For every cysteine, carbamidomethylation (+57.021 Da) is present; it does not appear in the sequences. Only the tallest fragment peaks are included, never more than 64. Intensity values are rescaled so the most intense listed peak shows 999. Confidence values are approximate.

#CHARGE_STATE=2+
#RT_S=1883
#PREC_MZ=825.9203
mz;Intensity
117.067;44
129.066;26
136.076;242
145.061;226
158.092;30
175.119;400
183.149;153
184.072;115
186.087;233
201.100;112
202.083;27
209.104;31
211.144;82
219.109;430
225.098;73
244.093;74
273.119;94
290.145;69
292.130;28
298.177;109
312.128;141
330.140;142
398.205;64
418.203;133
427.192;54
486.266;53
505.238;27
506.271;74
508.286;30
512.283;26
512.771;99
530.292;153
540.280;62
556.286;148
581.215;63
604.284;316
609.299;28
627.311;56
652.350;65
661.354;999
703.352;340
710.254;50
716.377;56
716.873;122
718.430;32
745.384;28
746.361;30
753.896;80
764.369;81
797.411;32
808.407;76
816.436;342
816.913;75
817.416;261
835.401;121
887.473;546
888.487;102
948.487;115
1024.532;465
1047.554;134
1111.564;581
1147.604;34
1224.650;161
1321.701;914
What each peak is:
117.067 a(2)
145.061 b(2)
158.092 y(1)-NH3
175.119 y(1)
183.149 int(PL-CO)
184.072 b(3)-H2O
186.087 int(GQ)
202.083 b(3)
209.104 int(HA)
211.144 int(PL)
225.098 int(SH)
244.093 int(QD)
273.119 y(2)-NH3
290.145 y(2)
298.177 int(PLS)
312.128 b(4)-H2O
330.140 b(4)
418.203 y(3)
427.192 b(5)
506.271 int(PLSHA)
512.283 a(6)
512.771 y(8)²⁺
540.280 b(6)
556.286 y(9)²⁺
604.284 y(4)
609.299 b(7)-H2O
627.311 b(7)
652.350 y(11)-H2O²⁺
661.354 y(11)²⁺
703.352 y(5)
716.377 y(12)-H2O²⁺
716.873 y(12)-NH3²⁺
745.384 y(13)-NH3²⁺
746.361 b(8)-H2O
753.896 y(13)²⁺
764.369 b(8)
797.411 y(14)²⁺
816.436 y(6)
816.913 precursor-H2O²⁺
835.401 b(9)
887.473 y(7)
948.487 b(10)
1024.532 y(8)
1047.554 b(11)
1111.564 y(9)
1224.650 y(10)
1321.701 y(11)
Best match: GSGQPLSHAIVWQDR
Posterior probability: 0.99
Alternative assignments: none in contention
Formula: C72H111N23O22
Theoretical neutral mass: 1649.8274 Da
Error: -0.8 ppm
Explained intensity: 82%
Backbone bonds with an ion: 14 of 14
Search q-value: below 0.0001
From protein: Glycerol kinase (glpK, Q1CXI5)
Protein positions: 93-107
Observed mass: 1649.826 Da
Order not fixed by the main ion series: none

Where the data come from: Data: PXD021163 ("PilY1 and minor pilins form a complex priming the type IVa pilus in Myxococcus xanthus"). Species: Myxococcus xanthus DK 1622. Experimental condition: strain: DK1622 derivative. Digested with trypsin. Instrument of acquisition: Q Exactive.